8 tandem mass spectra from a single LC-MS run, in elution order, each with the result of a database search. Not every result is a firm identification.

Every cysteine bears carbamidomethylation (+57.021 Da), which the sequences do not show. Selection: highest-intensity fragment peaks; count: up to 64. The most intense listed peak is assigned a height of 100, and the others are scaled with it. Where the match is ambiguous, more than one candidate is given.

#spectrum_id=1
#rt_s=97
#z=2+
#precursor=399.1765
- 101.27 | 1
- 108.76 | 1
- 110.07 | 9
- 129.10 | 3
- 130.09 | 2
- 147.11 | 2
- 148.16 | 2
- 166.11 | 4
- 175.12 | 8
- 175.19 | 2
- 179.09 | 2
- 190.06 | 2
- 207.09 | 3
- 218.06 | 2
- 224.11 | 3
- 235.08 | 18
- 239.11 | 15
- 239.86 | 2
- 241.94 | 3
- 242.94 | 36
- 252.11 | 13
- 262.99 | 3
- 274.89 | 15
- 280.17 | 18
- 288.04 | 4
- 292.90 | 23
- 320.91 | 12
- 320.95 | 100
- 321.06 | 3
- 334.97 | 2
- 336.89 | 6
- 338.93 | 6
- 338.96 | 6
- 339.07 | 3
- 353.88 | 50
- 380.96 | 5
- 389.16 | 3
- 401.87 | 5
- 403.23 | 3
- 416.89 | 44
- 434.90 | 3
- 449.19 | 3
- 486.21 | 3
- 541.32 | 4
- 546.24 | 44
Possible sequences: {"NHPGCGR": "tentative, 50%"}
Peak identities: [(110.07, "imm(H)"), (175.12, "y1"), (224.11, "a2"), (235.08, "b2-NH3"), (252.11, "b2"), (389.16, "b4-NH3"), (449.19, "y4"), (546.24, "y5")]

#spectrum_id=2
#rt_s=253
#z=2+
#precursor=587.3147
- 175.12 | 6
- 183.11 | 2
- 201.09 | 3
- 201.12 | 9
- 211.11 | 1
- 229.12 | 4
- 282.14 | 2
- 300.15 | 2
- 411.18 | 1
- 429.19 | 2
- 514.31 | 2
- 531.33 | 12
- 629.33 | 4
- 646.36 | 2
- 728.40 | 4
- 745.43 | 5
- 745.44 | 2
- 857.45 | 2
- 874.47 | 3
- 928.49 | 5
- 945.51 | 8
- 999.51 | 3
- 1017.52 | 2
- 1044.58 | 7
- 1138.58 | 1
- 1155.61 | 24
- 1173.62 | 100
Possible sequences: {"LEGDLDTVRR": "fairly confident, 90%"}
Modifications: none | Elemental formula: C48H84N16O18 | Calculated mass: 1172.6149 Da | Bonds covered: 4 of 9
Peak identities: [(175.12, "y1"), (282.14, "b3-H2O"), (300.15, "b3"), (514.31, "y4-NH3"), (531.33, "y4"), (629.33, "y5-NH3"), (646.36, "y5"), (857.45, "y7-NH3"), (874.47, "y7"), (999.51, "b9"), (1173.62, "precursor")]

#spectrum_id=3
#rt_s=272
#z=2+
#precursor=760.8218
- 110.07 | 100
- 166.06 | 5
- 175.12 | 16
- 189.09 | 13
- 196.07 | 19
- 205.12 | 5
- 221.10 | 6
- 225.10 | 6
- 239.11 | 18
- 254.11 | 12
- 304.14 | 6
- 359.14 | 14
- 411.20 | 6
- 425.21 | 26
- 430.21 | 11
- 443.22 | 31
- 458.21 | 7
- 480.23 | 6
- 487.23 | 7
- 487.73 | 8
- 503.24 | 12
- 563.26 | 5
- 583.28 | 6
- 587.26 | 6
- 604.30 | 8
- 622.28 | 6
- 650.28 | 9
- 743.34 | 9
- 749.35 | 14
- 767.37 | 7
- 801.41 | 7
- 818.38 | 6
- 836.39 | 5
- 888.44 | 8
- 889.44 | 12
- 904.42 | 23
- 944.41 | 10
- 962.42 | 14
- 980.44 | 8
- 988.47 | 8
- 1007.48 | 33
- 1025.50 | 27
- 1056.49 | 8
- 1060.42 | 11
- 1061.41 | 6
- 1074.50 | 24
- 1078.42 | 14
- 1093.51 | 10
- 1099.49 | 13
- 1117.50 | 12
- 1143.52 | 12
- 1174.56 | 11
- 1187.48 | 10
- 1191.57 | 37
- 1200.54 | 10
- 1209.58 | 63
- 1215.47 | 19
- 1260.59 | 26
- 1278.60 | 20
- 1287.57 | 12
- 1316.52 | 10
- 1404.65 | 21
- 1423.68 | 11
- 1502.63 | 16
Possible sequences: unknown

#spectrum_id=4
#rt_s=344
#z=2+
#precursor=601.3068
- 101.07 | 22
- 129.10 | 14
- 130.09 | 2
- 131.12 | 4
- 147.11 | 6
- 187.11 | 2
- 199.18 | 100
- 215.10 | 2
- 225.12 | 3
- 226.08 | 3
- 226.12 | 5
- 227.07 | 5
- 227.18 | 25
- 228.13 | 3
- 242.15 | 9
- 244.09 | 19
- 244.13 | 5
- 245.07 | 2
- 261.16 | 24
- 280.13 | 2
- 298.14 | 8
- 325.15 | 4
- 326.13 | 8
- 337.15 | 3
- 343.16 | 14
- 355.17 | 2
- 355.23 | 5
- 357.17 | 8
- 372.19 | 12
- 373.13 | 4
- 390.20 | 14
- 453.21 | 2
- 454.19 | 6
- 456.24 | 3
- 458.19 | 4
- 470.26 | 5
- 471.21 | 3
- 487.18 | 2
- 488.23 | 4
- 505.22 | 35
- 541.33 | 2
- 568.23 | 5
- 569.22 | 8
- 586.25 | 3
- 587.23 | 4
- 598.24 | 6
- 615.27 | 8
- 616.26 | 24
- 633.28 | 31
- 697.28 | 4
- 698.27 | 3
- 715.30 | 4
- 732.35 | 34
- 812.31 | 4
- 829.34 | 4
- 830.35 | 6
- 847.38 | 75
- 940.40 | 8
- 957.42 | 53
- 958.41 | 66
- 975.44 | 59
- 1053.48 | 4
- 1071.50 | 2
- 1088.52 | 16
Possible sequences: {"LLQEAEQQDK": "fairly confident, 85%"}
Modifications: none | Elemental formula: C50H84N14O20 | Calculated mass: 1200.5986 Da | Bonds covered: 5 of 9
Peak identities: [(101.07, "imm(Q)"), (129.10, "y1-H2O"), (130.09, "y1-NH3"), (147.11, "y1"), (199.18, "a2"), (227.18, "b2"), (242.15, "internal-LQ"), (244.09, "internal-QD"), (244.13, "y2-H2O"), (355.23, "b3"), (372.19, "y3-H2O"), (390.20, "y3"), (458.19, "internal-QEAE"), (830.35, "y7-NH3"), (847.38, "y7"), (957.42, "y8-H2O"), (958.41, "y8-NH3"), (975.44, "y8"), (1071.50, "y9-NH3"), (1088.52, "y9")]

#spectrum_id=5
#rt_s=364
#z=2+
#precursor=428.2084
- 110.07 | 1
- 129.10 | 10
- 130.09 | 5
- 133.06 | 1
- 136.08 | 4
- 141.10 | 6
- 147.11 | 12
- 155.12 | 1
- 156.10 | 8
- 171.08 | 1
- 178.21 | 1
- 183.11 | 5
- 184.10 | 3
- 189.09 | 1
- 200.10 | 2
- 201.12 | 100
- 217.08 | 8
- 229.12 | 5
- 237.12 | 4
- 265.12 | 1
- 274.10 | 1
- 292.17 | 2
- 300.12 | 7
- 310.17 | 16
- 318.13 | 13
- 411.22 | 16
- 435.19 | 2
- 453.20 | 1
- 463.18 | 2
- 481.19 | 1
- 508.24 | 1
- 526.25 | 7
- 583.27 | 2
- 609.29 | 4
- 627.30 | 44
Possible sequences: {"DITDTYK": "fairly confident, 85%"}
Modifications: none | Elemental formula: C37H58N8O15 | Calculated mass: 854.4022 Da | Bonds covered: 5 of 6
Peak identities: [(129.10, "y1-H2O"), (130.09, "y1-NH3"), (136.08, "imm(Y)"), (147.11, "y1"), (189.09, "internal-TD-CO"), (201.12, "a2"), (217.08, "internal-TD"), (229.12, "b2"), (237.12, "internal-TY-CO"), (265.12, "internal-TY"), (292.17, "y2-H2O"), (300.12, "internal-TDT-H2O"), (310.17, "y2"), (318.13, "internal-TDT"), (411.22, "y3"), (481.19, "internal-TDTY"), (508.24, "y4-H2O"), (526.25, "y4"), (609.29, "y5-H2O"), (627.30, "y5")]

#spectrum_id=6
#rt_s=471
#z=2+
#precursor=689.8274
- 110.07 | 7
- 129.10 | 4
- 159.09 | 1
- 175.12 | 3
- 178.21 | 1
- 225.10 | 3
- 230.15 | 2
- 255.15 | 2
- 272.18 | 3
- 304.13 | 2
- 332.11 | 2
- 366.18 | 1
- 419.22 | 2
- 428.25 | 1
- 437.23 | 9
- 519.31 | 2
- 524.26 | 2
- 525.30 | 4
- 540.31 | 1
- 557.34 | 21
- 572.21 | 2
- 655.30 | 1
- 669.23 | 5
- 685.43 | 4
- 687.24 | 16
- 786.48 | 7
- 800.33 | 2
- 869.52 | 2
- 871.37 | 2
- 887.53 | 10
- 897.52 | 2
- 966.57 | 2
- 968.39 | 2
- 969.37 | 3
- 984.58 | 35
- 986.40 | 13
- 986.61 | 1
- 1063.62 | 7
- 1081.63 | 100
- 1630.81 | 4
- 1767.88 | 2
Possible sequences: not identified
A peptide near this m/z would explain some peaks: WLHSMTDDPPTTKPLTAR (3+), giving y1 175.12, b3 437.23, b4 524.26, y5 557.34, b5 655.30, y6 685.43, y7 786.48, b7 871.37, y8 887.53, y9 984.58, b8 986.40, y10 1081.63, y15 1630.81

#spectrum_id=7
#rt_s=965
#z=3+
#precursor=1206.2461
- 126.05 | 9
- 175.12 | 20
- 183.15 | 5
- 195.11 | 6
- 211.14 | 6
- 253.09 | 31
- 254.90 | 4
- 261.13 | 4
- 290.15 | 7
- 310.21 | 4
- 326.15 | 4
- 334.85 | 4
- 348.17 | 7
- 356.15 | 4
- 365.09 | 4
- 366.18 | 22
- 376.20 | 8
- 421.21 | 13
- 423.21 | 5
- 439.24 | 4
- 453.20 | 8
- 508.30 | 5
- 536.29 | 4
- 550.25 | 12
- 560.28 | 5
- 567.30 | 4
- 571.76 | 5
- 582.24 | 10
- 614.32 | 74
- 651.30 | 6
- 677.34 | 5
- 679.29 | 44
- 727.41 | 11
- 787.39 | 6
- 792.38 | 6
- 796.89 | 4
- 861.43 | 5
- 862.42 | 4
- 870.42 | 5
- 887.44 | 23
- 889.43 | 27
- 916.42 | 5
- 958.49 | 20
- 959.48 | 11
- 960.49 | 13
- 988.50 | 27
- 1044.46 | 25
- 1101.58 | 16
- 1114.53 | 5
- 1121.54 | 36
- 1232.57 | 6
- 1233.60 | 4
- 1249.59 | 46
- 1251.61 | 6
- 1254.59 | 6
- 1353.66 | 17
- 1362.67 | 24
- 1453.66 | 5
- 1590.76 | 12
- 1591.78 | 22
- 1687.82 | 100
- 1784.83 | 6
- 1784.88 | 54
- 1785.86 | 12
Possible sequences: no reliable match
A peptide near this m/z would explain some peaks: DHLPPPEEEPLVLMCGPPPM[Oxidation]IQYACLPNLDR (3+), giving y1 175.12, b2 253.09, y2 290.15, b3 366.18, b5 560.28, y5 614.32, y6 727.41, y7 887.44, b9 1044.46, y9 1121.54, y10 1249.59, b12 1353.66

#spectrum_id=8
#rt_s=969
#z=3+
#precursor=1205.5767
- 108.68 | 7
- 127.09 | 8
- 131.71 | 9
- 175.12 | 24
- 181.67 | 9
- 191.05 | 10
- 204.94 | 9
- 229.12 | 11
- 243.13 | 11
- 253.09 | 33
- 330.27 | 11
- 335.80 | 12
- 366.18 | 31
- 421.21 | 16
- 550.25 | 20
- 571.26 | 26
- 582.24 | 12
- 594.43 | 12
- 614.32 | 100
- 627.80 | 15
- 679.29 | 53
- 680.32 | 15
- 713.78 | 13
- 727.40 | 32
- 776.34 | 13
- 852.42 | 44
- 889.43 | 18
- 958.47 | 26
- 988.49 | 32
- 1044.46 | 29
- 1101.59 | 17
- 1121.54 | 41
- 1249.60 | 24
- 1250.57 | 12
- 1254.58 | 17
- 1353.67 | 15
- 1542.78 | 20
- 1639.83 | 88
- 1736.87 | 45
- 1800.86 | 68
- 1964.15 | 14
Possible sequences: {"DHLPPPEEEPLVLMCGPPPM[Oxidation]IQYACLPNLDR": "fairly confident, 90%"}
Modifications: oxidation on M20 | Elemental formula: C159H248N40O48S4 | Calculated mass: 3613.7078 Da | Bonds covered: 14 of 30
Peak identities: [(175.12, "y1"), (229.12, "internal-LD"), (253.09, "b2"), (366.18, "b3"), (550.25, "internal-PPPEE"), (571.26, "b10^2+"), (582.24, "internal-PPEEE"), (614.32, "y5"), (627.80, "b11^2+"), (679.29, "internal-PPPEEE"), (727.40, "y6"), (852.42, "y14^2+"), (958.47, "y8"), (1044.46, "b9"), (1121.54, "y9"), (1249.60, "y10"), (1254.58, "b11"), (1353.67, "b12"), (1639.83, "y14-CH4SO"), (1736.87, "y15-CH4SO"), (1800.86, "y15")]

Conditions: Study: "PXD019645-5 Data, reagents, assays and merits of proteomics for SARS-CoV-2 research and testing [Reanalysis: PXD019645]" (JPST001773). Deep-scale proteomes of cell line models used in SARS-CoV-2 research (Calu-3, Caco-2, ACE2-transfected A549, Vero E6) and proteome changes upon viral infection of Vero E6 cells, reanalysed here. Digestion was done with trypsin. For these measurements the instrument was Orbitrap Fusion Lumos.